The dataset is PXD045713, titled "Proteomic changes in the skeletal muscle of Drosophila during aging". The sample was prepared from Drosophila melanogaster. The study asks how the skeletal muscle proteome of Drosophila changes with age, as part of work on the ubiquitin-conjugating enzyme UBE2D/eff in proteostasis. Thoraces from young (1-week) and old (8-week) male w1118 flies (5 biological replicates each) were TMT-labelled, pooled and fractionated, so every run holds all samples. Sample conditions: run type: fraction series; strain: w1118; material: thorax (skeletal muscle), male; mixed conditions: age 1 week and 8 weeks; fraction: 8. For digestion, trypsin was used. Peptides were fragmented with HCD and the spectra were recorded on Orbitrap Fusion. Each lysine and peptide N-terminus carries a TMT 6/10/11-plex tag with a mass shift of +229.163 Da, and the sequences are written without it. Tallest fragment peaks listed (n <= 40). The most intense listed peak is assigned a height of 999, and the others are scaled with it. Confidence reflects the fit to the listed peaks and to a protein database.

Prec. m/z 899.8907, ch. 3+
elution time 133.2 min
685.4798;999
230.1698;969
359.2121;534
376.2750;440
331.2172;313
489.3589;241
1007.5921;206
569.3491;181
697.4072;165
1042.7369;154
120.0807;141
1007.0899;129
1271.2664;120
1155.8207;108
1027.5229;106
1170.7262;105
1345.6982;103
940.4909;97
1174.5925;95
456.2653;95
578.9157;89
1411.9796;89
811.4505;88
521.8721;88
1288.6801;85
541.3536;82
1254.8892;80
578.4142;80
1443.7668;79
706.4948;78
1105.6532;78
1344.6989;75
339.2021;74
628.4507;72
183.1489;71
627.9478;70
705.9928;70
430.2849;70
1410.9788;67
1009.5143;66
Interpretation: EPIQNESFLGVVLKPVIK
Estimated probability: 0.99
Modifications: only the fixed ones; Molecular formula: C118[13C]12H216N25[15N]3O32; Theoretical neutral mass: 2696.6449 Da; Mass error: +2.0 ppm; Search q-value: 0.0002; Protein's organism: Drosophila melanogaster; Observed mass: 2696.650 Da
Fragment assignments: 120.0807 imm. F, 230.1698 intact tag, 331.2172 a1, 339.2021 internal PIQ, 359.2121 b1, 376.2750 y1, 456.2653 b2, 489.3589 y2, 521.8721 y5(2+), 541.3536 a3, 569.3491 b3, 578.4142 y6(2+), 578.9157 y6(2+) 13C, 627.9478 y7(2+), 628.4507 y7(2+) 13C, 685.4798 y4, 697.4072 b4, 705.9928 y9(2+), 706.4948 y9(2+) 13C, 811.4505 b5, 940.4909 b6, 1007.0899 b14(2+), 1007.5921 b14(2+) 13C, 1009.5143 b7-18, 1027.5229 b7, 1042.7369 y5, 1155.8207 y6, 1174.5925 b8, 1254.8892 y7, 1344.6989 b10, 1345.6982 b10 13C, 1410.9788 y9, 1411.9796 y9 13C, 1443.7668 b11